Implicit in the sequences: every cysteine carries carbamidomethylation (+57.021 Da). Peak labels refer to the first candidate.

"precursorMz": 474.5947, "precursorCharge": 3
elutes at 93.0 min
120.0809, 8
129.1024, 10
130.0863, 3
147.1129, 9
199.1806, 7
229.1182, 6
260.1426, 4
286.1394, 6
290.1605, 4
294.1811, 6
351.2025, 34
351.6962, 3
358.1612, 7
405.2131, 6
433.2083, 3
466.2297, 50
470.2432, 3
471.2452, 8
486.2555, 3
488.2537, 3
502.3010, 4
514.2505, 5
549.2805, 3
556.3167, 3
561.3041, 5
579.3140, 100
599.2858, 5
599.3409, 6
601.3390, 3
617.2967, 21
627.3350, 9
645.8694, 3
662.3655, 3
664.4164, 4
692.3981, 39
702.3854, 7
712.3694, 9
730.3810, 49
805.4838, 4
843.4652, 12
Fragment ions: y1+ +K at 147.1129 | y2+ +F at 294.1811 | y3+ +G at 351.2025 | y4+ +D at 466.2297 | y5+ +I at 579.3140 | y5++ at 290.1605 | y6+ +I at 692.3981 | y7+ +L at 805.4838 | y11++ at 645.8694 | b2+ +MK at 260.1426 | b4+ +VE at 488.2537 | b5+ +E at 617.2967 | b6+ +L at 730.3810 | b7+ +I at 843.4652 | y1-H2O+ at 129.1024 | y1-NH3+ at 130.0863 | y5-H2O+ at 561.3041 | b4-H2O+ at 470.2432 | b5-H2O+ at 599.2858 | b6-H2O+ at 712.3694 | a6+ at 702.3854 | internal VE at 229.1182 | internal IDG at 286.1394 | internal VEE at 358.1612 | internal IDGF at 433.2083 | internal VEEL at 471.2452 | internal KVEE at 486.2555 | immonium F at 120.0809
ID: MKVEELIIDGFK - confident, 99%
Chemical formula: C65H108N14O19S
Theoretical neutral mass: 1420.7636 Da
Error: -0.9 ppm
Share of listed intensity explained: 88%
Bonds covered: 10 of 11
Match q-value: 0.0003
Protein's organism: Saccharomyces cerevisiae
Residues the ladder does not order: V3-E4

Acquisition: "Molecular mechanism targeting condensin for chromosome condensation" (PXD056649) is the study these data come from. Sampled organism(s): Saccharomyces cerevisiae. Sample conditions: material: recombinant full-length Sgo1 with condensin holo-complex; treatment: BS3 crosslinking; extract: gel band, GluC then trypsin digest. The sample was digested using trypsin. Instrument used: Orbitrap Fusion Lumos.